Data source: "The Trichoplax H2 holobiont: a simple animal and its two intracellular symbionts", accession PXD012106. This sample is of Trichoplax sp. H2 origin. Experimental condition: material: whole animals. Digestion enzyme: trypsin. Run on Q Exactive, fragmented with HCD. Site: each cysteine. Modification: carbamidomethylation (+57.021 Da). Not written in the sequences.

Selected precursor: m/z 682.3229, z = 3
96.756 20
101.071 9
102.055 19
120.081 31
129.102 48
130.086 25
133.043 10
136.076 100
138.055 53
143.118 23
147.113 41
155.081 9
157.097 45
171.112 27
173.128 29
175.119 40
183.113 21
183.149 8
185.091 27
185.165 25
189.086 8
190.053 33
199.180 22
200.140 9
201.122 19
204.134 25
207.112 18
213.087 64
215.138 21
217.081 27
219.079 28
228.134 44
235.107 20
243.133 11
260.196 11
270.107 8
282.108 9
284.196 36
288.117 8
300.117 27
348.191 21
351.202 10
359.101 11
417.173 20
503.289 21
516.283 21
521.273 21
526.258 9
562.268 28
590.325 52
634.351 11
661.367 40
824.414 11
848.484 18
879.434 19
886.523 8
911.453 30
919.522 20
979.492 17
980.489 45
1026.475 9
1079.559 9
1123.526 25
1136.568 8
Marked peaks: {"y1": 175.119, "y4": 503.289, "y5": 590.325, "y6": 661.367, "y7": 824.414, "y8": 911.453, "y9": 1026.475, "y10": 1123.526, "y10^2+": 562.268, "b2": 235.107, "b3": 348.191, "a2": 207.112, "int PDS-18": 282.108, "int ALV": 284.196, "int PDS": 300.117, "immonium Q": 101.071, "immonium E": 102.055, "immonium C(cam)": 133.043, "immonium Y": 136.076}
Peptide call: YALVCESVPDSYASQSLR (confidence 90%)
Elemental formula: C88H137N23O31S | Intensity explained: 34% | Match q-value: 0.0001 | Source protein: Uncharacterized protein (TRIADDRAFT_21132, B3RNY6) | Residues: 10-27 | Order taken from the database: Y1-A2, V4-V8, Q15-L17
Looks chimeric with: VGASEATLLNM(+15.99)LK/2 at m/z 681.87, with y1 147.113, b2 157.097, b3 228.134, y2 260.196, y4 521.273, y5 634.351, y7 848.484, y8 919.522